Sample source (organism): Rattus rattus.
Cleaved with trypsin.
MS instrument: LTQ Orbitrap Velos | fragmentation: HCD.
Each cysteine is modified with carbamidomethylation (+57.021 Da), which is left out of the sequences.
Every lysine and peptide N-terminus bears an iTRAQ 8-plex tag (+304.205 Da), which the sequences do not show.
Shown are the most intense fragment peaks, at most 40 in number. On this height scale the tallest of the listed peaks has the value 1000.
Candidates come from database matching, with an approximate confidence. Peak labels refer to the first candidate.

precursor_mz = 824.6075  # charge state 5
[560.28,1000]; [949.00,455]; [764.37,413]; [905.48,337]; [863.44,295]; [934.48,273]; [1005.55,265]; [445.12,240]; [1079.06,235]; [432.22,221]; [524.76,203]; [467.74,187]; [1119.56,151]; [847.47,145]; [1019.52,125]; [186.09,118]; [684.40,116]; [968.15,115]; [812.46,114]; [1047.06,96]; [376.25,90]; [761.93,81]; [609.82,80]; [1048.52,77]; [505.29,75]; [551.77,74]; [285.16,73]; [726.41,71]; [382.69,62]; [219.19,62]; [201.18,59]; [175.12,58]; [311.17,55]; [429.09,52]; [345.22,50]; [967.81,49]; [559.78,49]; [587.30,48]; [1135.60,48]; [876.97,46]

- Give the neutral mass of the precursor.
  The expression (m/z − 1.00728) × 5 evaluates to 4118.001 Da.

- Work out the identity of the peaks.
  y1+ at 175.12; int AN at 186.09; int VAN at 285.16; y3+ at 345.22; b1+ at 376.25; b2+ at 505.29; y6+ at 684.40; y10++ at 726.41; y11++ at 761.93; b5+ at 764.37; y12++ at 812.46; y7+ at 847.47; b6+ at 863.44; y13++ at 876.97; y14++ at 905.48; b7+ at 934.48; y15++ at 949.00; y24+++ at 967.81; y24+++ M+1 at 968.15; y16++ at 1005.55; y9+ at 1019.52; y17-CH4SO++ at 1047.06; b8+ at 1048.52; y17++ at 1079.06; b9+ at 1119.56; y18++ at 1135.60

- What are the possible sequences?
  AEGSDVANAVLDGADCIM(+15.99)LSGETAKGDYPLEAVR, 90%

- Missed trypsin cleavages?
  1 (after K25).

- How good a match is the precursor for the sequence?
  Calculated m/z 824.6152 implies an error of -9.4 ppm.